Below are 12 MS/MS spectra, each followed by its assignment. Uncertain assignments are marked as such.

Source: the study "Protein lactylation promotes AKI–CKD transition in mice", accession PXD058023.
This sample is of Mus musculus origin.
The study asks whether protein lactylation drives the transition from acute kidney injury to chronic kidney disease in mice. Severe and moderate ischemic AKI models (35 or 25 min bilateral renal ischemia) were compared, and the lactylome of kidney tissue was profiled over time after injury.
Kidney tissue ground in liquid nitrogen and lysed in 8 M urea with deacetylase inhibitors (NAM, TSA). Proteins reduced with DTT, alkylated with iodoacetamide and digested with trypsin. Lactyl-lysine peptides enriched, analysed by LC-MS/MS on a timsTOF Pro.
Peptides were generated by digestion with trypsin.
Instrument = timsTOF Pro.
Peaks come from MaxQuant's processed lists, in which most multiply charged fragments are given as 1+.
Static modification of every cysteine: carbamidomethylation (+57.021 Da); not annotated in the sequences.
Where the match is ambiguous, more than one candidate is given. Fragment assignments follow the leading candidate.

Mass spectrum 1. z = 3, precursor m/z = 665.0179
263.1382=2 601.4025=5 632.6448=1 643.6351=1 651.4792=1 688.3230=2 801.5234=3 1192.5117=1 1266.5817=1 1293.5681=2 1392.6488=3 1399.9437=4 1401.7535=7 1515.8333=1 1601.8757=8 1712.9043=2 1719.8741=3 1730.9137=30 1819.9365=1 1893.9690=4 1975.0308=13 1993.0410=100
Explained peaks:
y4	601.4025
y6 +TV	801.5234
y12	1401.7535
y14 +SI	1601.8757
y15 +E	1730.9137
y16 +Y	1893.9690
b2 +VY	263.1382
b11	1192.5117
b12 +T	1293.5681
b13 +V	1392.6488
b15 +K[hydroxyisobutyryl]I	1719.8741
y15-H2O	1712.9043
parent	1993.0410
Best candidate: VYESIGHYGGETVK[hydroxyisobutyryl]IVR (highly likely, 90%)
Monoisotopic mass: 1992.0316 Da | Explained intensity: 87% | Residues the ladder does not order: S4-I5, G6-E11, K14-I15, V16-R17

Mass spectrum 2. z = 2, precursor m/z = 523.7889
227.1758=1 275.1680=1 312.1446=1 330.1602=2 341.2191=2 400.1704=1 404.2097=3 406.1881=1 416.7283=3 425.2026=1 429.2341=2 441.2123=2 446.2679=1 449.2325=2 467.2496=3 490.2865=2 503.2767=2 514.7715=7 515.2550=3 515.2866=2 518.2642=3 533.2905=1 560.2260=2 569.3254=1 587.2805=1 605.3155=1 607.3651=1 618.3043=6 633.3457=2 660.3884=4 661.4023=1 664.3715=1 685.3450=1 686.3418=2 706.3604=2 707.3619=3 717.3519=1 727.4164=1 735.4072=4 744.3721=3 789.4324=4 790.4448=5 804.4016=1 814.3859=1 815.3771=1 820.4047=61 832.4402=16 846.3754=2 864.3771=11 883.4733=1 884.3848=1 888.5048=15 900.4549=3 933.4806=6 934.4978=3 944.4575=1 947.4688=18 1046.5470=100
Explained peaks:
y3 +K[hydroxyisobutyryl]EK	490.2865
y4 +D	605.3155
y5 +T	706.3604
y6 +N	820.4047
y7 +I	933.4806
y7^2	467.2496
b2 +LI	227.1758
b3 +N	341.2191
b7	900.4549
Best candidate: LINTDK[hydroxyisobutyryl]EK (more likely than not, 70%); LINTDKEK[hydroxyisobutyryl] (less likely, 15%)

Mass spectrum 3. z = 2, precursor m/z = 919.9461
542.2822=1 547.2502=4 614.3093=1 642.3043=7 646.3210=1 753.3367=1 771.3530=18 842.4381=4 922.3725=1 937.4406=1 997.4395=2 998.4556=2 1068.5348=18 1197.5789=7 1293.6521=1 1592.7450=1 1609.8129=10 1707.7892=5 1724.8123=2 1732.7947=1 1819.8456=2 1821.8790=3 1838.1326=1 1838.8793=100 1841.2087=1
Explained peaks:
y4	547.2502
y5 +V	646.3210
y7 +PV	842.4381
y9 +PE	1068.5348
y10 +E	1197.5789
y13 +PTK[hydroxyisobutyryl]	1609.8129
y14 +D	1724.8123
b6	642.3043
b7 +E	771.3530
b9 +PE	997.4395
b14	1592.7450
b15 +D	1707.7892
b7-H2O	753.3367
a6	614.3093
parent	1838.8793
internal PTK[hydroxyisobutyryl]E	542.2822
Best candidate: GGDPTK[hydroxyisobutyryl]EPEPVVHYDI (highly likely, 90%)
Monoisotopic mass: 1837.8734 Da | Explained intensity: 93% | Residues the ladder does not order: P4-K6, P8-E9, P10-V11, H13-Y14

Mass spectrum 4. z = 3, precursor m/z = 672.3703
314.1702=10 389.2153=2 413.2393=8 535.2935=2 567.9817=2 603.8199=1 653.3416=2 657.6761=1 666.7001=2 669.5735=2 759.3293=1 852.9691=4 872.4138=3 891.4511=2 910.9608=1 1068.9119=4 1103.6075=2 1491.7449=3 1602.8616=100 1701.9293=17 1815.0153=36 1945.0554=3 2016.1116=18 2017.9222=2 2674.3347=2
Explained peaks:
y7	891.4511
y9 +VL	1103.6075
y11^2 +TT	653.3416
y14 +PVT	1602.8616
y15 +V	1701.9293
y15^3	567.9817
y16 +I	1815.0153
b3 +AEI	314.1702
b4 +V	413.2393
parent-NH3^3	666.7001
Best candidate: AEIVPVTTTVLDDKGDK[hydroxyisobutyryl]K (less likely, 20%); AEIVPVTTTVLDDK[hydroxyisobutyryl]GDKK (less likely, 15%)

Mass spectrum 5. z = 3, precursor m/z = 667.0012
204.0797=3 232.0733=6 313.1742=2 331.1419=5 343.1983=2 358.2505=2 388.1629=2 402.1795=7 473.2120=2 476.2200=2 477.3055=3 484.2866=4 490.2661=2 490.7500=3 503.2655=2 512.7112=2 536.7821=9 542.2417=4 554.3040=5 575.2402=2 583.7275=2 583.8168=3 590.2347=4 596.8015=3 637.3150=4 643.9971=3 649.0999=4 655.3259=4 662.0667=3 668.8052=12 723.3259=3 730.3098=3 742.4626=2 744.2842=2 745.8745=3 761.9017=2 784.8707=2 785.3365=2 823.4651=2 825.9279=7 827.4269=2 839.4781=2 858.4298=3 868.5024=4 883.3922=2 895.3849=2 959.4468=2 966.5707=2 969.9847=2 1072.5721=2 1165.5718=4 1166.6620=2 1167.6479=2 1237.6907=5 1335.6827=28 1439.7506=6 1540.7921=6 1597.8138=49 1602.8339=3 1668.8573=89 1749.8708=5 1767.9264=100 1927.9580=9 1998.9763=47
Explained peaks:
y4	554.3040
y7 +VK[hydroxyisobutyryl]V	966.5707
y9 +EA	1166.6620
y10 +A	1237.6907
y12 +SD	1439.7506
y13 +T	1540.7921
y14 +G	1597.8138
y15 +A	1668.8573
y16 +V	1767.9264
y17 +C	1927.9580
b2 +AC	232.0733
b3 +V	331.1419
b4 +A	402.1795
y11-NH3	1335.6827
y13-H2O^2	761.9017
y15-H2O^2	825.9279
b6-H2O	542.2417
a2	204.0797
parent	1998.9763
internal CVAG	388.1629
Best candidate: ACVAGTSDAEAVK[hydroxyisobutyryl]VLEHR (highly likely, 85%)
Monoisotopic mass: 1997.9840 Da | Explained intensity: 74% | Residues the ladder does not order: S7-D8, E10-A11, V12-V14, L15-R18

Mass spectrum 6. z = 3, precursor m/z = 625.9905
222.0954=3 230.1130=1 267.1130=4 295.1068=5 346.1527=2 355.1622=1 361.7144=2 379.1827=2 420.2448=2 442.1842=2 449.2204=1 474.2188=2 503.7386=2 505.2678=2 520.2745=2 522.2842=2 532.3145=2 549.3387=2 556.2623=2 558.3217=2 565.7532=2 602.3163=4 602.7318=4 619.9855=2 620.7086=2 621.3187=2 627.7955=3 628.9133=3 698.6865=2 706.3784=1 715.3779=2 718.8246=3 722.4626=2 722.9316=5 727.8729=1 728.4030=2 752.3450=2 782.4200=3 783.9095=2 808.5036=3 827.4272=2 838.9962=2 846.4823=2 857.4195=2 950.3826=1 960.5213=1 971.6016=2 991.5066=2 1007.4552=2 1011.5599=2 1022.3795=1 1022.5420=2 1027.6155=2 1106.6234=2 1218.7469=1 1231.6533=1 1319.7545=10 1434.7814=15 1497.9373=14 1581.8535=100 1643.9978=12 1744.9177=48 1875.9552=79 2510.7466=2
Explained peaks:
y5	505.2678
y6 +P	602.3163
y11	1319.7545
y12 +D	1434.7814
y13 +F	1581.8535
y14 +Y	1744.9177
b2 +MY	295.1068
b3 +F	442.1842
y13-H2O^2	782.4200
a2	267.1130
parent-H2O^3	619.9855
parent	1875.9552
Best candidate: MYFDK[hydroxyisobutyryl]YVLKPATEGK (less likely, 25%); MYFDKYVLK[hydroxyisobutyryl]PATEGK (less likely, 5%); MYFDKYVLKPATEGK[hydroxyisobutyryl] (less likely, 5%)

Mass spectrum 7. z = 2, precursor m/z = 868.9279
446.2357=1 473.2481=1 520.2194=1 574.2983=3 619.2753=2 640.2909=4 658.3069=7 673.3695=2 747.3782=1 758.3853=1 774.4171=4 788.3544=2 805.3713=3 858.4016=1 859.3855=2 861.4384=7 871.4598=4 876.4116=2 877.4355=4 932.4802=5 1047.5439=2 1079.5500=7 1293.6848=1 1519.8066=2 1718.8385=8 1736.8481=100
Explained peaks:
y4	446.2357
y5 +Q	574.2983
y6 +V	673.3695
y7 +T	774.4171
y8 +S	861.4384
y9 +A	932.4802
y10 +F	1079.5500
y11 +K[hydroxyisobutyryl]	1293.6848
y13^2 +AE	747.3782
b5	658.3069
b6 +F	805.3713
b7 +A	876.4116
b5-H2O	640.2909
b6-NH3	788.3544
b7-H2O	858.4016
b7-NH3	859.3855
parent	1736.8481
Best candidate: ENAEK[hydroxyisobutyryl]FASTVQGDVR (highly likely, 90%)
Monoisotopic mass: 1735.8377 Da | Explained intensity: 86% | Residues the ladder does not order: E1-N2, A3-E4, G12-R15

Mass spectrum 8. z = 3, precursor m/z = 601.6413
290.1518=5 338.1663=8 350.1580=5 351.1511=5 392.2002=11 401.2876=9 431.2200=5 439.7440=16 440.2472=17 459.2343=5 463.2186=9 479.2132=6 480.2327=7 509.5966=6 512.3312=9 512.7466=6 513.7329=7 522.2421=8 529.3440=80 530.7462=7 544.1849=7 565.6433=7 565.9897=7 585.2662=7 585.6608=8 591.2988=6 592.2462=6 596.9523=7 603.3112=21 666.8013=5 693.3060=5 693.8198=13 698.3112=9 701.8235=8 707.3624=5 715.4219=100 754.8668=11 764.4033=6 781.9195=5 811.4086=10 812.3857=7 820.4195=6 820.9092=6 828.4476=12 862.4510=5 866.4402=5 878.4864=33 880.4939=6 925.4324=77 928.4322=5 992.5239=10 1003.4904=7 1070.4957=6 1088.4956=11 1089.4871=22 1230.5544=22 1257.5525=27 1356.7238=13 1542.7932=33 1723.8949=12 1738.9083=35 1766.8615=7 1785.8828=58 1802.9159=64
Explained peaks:
y3 +LLR	401.2876
y4 +Q	529.3440
y5 +W	715.4219
y6 +Y	878.4864
y6^2	439.7440
y7 +N	992.5239
y10 +HNL	1356.7238
y11 +W	1542.7932
y12^2 +L	828.4476
b5	698.3112
b7 +LN	925.4324
b7^2	463.2186
b8 +Y	1088.4956
b10^2 +WQ	701.8235
b8-H2O	1070.4957
b9-NH3	1257.5525
b10-NH3^2	693.3060
parent	1802.9159
internal NYWQ	592.2462
y6^2 13C	440.2472
Best candidate: M[Oxidation]LWHNLNYWQLLR (almost certain, 99%)
Monoisotopic mass: 1801.9086 Da | Explained intensity: 56% | Cleavage: one end was not made by the enzyme | Residues the ladder does not order: H4-N5, L11-R13

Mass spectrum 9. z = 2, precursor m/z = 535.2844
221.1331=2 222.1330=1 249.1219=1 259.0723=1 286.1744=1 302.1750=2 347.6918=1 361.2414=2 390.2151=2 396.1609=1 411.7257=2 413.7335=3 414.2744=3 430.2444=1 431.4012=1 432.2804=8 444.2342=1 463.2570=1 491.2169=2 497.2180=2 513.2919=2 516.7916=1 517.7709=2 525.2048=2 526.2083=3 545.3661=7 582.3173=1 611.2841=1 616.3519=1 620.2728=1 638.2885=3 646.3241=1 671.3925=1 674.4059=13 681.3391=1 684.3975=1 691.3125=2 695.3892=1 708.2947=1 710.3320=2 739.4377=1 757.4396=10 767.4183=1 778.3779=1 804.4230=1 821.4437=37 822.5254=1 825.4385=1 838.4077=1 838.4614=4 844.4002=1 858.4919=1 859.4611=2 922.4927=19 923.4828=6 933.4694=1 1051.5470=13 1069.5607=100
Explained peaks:
y2 +K[hydroxyisobutyryl]K	361.2414
y3 +A	432.2804
y4 +L	545.3661
y5 +E	674.4059
y6 +M[Oxidation]	821.4437
y7 +T	922.4927
b2 +FT	249.1219
b3 +M[Oxidation]	396.1609
b4 +E	525.2048
b5 +L	638.2885
y3-H2O	414.2744
y6-NH3	804.4230
y7-CH4SO	858.4919
b5-H2O	620.2728
b6-H2O	691.3125
b7-CH4SO	859.4611
parent	1069.5607
internal TM[Oxidation]EL	491.2169
Best candidate: FTM[Oxidation]ELAK[hydroxyisobutyryl]K (highly likely, 85%); FTM[Oxidation]ELAKK[hydroxyisobutyryl] (less likely, 5%)
Monoisotopic mass: 1068.5525 Da | Explained intensity: 70% | Residues the ladder does not order: K7-K8

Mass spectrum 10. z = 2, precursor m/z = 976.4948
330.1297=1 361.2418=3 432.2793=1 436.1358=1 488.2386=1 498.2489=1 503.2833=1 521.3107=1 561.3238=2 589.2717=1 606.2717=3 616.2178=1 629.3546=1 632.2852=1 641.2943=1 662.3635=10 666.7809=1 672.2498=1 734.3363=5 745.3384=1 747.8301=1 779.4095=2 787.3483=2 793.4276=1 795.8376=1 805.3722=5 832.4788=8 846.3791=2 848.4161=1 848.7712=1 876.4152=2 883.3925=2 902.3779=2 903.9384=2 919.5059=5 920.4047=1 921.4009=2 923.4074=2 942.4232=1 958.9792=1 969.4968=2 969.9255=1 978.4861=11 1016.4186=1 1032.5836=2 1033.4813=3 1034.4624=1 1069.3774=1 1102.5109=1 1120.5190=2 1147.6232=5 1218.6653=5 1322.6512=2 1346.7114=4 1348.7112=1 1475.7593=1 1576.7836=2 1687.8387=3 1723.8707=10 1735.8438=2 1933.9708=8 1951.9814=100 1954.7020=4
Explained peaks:
y2 +K[hydroxyisobutyryl]K	361.2418
y3 +A	432.2793
y4 +E	561.3238
y5 +T	662.3635
y7 +GI	832.4788
y8 +S	919.5059
y9 +L	1032.5836
y10 +D	1147.6232
y11 +A	1218.6653
y12 +Q	1346.7114
y13 +E	1475.7593
y14 +T	1576.7836
y15 +F	1723.8707
b5	606.2717
b6 +Q	734.3363
b7 +A	805.3722
b8 +D	920.4047
b9 +L	1033.4813
b10 +S	1120.5190
b7-H2O	787.3483
b8-H2O	902.3779
b10-H2O	1102.5109
parent	1951.9814
Best candidate: EVFTEQADLSGITEAK[hydroxyisobutyryl]K (highly likely, 90%)
Monoisotopic mass: 1950.9786 Da | Explained intensity: 71% | Residues the ladder does not order: E1-V2, G11-I12, K16-K17

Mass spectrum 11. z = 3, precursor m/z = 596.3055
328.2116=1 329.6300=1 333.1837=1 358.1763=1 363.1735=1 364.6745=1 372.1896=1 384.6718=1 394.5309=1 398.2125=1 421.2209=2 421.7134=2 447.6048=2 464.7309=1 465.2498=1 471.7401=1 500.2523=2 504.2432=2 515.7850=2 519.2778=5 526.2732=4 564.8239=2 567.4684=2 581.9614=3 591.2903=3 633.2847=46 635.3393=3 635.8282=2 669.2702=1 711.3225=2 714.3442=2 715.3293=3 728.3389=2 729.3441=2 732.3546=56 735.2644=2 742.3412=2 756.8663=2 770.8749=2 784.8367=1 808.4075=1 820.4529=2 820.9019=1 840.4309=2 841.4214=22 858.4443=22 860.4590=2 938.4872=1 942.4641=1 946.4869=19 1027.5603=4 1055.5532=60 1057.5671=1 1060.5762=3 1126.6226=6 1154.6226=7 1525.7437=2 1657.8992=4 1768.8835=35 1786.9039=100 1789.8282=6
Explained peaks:
y5	633.2847
y6 +V	732.3546
y7 +K[hydroxyisobutyryl]	946.4869
b4	526.2732
b6 +SD	728.3389
b6^2	364.6745
b7 +L	841.4214
b8 +K[hydroxyisobutyryl]	1055.5532
b9 +V	1154.6226
b12^2 +DEN	756.8663
b13^2 +Q	820.9019
y3-NH3	372.1896
y4-H2O	500.2523
y6-H2O	714.3442
y6-NH3	715.3293
b8-H2O^2	519.2778
a8	1027.5603
a9	1126.6226
parent	1786.9039
Best candidate: FIHQSDLK[hydroxyisobutyryl]VDENQK (highly likely, 90%)
Monoisotopic mass: 1785.8897 Da | Explained intensity: 73% | Residues the ladder does not order: F1-Q4, S5-D6, D10-N12

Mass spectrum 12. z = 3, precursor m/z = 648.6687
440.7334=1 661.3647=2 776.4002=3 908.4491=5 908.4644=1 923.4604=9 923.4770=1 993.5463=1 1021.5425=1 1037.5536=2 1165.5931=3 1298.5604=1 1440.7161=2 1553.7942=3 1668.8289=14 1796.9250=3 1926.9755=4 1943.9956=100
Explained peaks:
y4	661.3647
y5 +D	776.4002
y6 +F	923.4604
y8 +EI	1165.5931
y10 +FQ	1440.7161
y11 +I	1553.7942
y12 +D	1668.8289
y13 +K	1796.9250
b7	908.4491
b8 +I	1021.5425
a8	993.5463
parent	1943.9956
Best candidate: FKDIFQEIFDK[hydroxyisobutyryl]HYK (highly likely, 85%)
Monoisotopic mass: 1942.9829 Da | Explained intensity: 93% | Residues the ladder does not order: F5-Q6, K11-K14